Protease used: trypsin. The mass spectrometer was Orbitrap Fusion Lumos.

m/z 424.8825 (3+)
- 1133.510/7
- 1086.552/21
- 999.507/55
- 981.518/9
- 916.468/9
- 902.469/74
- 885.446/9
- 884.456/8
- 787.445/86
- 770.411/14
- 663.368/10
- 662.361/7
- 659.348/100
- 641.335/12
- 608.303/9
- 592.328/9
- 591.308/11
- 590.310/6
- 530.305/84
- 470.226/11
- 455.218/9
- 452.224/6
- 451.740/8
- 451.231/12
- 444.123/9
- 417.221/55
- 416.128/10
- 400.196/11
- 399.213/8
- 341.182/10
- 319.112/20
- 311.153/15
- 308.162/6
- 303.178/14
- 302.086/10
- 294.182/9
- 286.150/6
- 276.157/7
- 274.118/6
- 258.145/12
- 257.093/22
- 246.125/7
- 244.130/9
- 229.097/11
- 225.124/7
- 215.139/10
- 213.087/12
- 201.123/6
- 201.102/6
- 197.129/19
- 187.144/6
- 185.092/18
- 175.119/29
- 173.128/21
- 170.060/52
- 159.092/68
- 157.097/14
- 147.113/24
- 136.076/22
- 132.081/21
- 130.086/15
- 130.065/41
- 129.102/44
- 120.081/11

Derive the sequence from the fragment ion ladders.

Taking the precursor at m/z 424.8825 with its charge of 3+, we get a neutral mass of 1271.626 Da.

y ions: C-terminus first, starting mass water plus a proton (19.018):
y1 175.119: +156.101 = R
y2 303.178: +128.059 = Q
y3 417.221: +114.043 = N
y4 530.305: +113.084 = L/I
y5 659.348: +129.043 = E
y6 787.445: +128.097 = K
y7 902.469: +115.024 = D
y9 1086.552: +184.083 = a gap consistent with P + S
Subtracting the last y ion from MH+: 186.08 = W

Sequence with mass gaps: W[184.083 Da]DKELNQR. Leu and Ile weigh the same, so both are written L.

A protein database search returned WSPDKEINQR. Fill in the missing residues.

184.083 Da is SP, whose residues add up to 184.085.
Total: 1271.626 Da calculated, 1271.626 Da from the precursor.

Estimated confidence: 99%
Peak labels: internal SP-CO = 157.10, immonium W = 159.09, y1 = 175.12, internal SP = 185.09, internal PD = 213.09, internal DK = 244.13, a2 = 246.13, internal KE = 258.15, b2 = 274.12, y2-NH3 = 286.15, y2 = 303.18, internal PDK = 341.18, y3-H2O = 399.21, y3-NH3 = 400.20, y3 = 417.22, y7 2+ = 451.74, internal PDKE = 470.23, y4 = 530.31, y5-H2O = 641.34, y5 = 659.35, y6-NH3 = 770.41, y6 = 787.45, y7-H2O = 884.46, y7-NH3 = 885.45, y7 = 902.47, y8-H2O = 981.52, y9 = 1086.55